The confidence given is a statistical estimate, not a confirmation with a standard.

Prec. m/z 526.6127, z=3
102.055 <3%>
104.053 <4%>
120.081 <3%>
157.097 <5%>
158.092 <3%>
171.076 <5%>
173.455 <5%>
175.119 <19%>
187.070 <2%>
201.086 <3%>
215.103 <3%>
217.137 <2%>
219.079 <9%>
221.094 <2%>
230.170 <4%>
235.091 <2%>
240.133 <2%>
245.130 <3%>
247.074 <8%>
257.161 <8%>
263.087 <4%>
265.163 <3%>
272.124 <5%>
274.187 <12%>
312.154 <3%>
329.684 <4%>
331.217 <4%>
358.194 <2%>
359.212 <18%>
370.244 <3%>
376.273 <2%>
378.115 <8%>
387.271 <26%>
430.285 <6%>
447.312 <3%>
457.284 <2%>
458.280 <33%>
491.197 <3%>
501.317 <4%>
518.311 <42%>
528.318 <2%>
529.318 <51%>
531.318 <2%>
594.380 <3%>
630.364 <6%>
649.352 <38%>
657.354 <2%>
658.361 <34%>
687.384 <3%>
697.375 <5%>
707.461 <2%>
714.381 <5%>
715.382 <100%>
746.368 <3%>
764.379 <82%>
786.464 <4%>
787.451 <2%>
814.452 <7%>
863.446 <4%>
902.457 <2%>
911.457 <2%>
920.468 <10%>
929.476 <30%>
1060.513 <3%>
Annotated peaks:
imm(E)	102.06
imm(M)	104.05
internal-GV	157.10
y1-NH3	158.09
y1	175.12
internal-EG	187.07
internal-AE	201.09
internal-VD	215.10
internal-MI-CO	217.14
internal-DM-CO	219.08
cleaved tag	230.17
internal-MM-CO	235.09
internal-MI	245.13
internal-DM	247.07
y2-NH3	257.16
internal-MM	263.09
internal-GVD	272.12
y2	274.19
a1	331.22
b1	359.21
y3-NH3	370.24
internal-DMM	378.12
y3	387.27
a2	430.29
b2	458.28
internal-DMMI	491.20
y4	518.31
b3	529.32
a4	630.36
y5	649.35
b4	658.36
a5	687.38
b5-H2O	697.38
b5	715.38
y6-H2O	746.37
y6	764.38
b6	814.45
y7	863.45
y8-H2O	902.46
b7-H2O	911.46
y8	920.47
b7	929.48
b8	1060.51
Candidate: (+229.16)-EVAEGVDMMIVR (99%)
Modifications: a TMT 6/10/11-plex tag on the N-terminus
Chemical formula: C64[13C]4H117N16[15N]O21S2
Calculated mass: 1576.8156 Da
Precursor mass error: +0.4 ppm
Precursor neutral mass: 1576.816 Da
Order taken from the database: none

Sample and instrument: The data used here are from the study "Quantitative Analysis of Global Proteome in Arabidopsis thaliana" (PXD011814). This one is from Arabidopsis thaliana. The sample: material: seedling. The protein sample was treated with trypsin for digestion. Setup: Q Exactive, HCD.